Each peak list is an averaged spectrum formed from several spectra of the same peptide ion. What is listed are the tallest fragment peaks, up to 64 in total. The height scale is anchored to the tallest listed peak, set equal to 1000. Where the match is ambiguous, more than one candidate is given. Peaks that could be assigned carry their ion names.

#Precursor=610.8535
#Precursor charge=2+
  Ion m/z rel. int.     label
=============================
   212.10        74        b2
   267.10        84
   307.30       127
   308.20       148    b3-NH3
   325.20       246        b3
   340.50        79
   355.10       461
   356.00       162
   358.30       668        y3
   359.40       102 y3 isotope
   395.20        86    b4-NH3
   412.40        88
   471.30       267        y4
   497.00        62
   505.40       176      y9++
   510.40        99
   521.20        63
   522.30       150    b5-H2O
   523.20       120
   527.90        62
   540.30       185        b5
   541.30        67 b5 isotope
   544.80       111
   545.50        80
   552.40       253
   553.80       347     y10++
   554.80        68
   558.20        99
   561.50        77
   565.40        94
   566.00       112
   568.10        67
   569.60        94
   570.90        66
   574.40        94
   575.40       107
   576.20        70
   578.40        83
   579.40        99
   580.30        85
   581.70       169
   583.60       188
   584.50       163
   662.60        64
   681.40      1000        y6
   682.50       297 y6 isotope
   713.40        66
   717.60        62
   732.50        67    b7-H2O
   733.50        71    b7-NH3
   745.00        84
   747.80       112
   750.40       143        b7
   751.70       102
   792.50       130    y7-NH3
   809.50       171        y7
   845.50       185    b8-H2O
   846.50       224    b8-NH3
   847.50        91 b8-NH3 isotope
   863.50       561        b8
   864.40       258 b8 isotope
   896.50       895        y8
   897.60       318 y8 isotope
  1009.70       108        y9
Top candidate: NPISQPILPNK (high)
PTMs: none; Molecular formula: C55H93N15O16; Backbone bonds with an ion: 7 of 10; From protein: Atypical kinase COQ8, mitochondrial (coq8, Q92338); Stretches of unproven order: P6-I7, P9-K11

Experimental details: Origin (species): Schizosaccharomyces pombe. Fragmented by CID. Low-resolution MS/MS; allow 0.5 m/z on fragment masses.